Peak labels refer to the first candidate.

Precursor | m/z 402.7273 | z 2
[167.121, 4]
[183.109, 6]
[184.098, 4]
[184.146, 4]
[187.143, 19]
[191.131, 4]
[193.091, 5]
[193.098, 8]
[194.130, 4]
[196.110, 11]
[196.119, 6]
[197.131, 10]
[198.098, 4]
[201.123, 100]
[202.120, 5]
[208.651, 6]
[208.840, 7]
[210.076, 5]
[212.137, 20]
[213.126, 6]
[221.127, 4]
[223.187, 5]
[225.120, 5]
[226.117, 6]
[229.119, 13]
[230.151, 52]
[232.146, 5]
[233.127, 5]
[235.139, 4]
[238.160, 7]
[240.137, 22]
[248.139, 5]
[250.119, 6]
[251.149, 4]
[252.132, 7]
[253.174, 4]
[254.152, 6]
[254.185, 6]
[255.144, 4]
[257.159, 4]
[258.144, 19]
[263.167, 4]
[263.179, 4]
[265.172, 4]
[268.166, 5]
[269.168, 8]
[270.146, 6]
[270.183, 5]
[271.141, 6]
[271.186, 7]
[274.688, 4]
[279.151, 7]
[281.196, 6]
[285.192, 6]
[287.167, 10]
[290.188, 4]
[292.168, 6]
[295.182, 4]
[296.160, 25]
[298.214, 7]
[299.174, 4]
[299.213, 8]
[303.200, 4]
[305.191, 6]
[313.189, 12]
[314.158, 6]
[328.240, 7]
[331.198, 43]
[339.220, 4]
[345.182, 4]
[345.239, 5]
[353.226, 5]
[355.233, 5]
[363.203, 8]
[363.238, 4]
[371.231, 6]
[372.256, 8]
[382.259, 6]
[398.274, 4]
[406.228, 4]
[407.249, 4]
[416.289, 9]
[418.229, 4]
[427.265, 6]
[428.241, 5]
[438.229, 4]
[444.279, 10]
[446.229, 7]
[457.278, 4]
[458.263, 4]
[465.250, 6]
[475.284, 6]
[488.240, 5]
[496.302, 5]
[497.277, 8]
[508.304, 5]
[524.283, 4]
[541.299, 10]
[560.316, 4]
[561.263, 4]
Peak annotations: none made
Possible identities: not identified
Observed mass: 803.440 Da

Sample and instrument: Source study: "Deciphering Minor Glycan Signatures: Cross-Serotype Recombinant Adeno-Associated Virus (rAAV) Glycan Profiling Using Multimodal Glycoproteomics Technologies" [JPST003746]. Experimental condition: organism: adeno-associated virus (recombinant vector); strain: AAV serotype 9; material: purified recombinant AAV vector preparation. Digest: Asp-N. Measured on timsTOF fleX MALDI-2.